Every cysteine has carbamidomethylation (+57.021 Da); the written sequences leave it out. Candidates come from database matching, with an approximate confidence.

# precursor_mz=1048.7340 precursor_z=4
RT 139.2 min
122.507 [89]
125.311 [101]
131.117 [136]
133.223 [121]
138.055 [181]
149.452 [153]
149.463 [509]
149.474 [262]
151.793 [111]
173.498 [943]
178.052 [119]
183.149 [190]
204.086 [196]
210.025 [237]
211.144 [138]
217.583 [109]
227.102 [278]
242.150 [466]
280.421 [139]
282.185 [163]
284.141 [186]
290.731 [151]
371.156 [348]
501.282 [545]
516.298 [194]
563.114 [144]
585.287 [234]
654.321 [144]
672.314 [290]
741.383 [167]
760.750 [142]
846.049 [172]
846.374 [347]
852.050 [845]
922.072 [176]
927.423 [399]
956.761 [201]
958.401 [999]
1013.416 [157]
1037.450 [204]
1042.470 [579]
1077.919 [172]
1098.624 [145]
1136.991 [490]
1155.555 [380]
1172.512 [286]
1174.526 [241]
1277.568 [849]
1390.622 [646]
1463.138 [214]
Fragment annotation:
  501.282 y4
  1037.450 y9
  1174.526 y10
  958.401 y16^2
  1136.991 y19^2
  1172.512 y20^2
  1277.568 y22^2
  852.050 y22^3
  1390.622 y24^2
  927.423 y24^3
  242.150 b2
  585.287 b5
  672.314 b6
  1042.470 b10
  1155.555 b11
  1013.416 y17-18^2
  183.149 int(PL-28)
  211.144 int(PL)
  227.102 int(PE)
  284.141 int(PW)
  371.156 int(PSAD)
Putative IDs:
* IQVDESPSADLLGSPEPLATQQPQEEEEHCASSMPWAK - high
Mods: only the fixed ones
Molecular formula: C178H275N47O66S2
Precursor error: +0.5 ppm
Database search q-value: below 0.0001
Source protein: Mitochondrial antiviral-signaling protein (Mavs, Q8VCF0)
Protein positions: 441-478
Taxon: Mus musculus
Observed mass: 4190.907 Da

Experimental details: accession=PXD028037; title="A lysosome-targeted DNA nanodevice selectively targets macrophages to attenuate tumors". The sample material stems from Mus musculus. enzyme=trypsin. For these measurements the instrument was Orbitrap Fusion Lumos and fragmentation was done by HCD.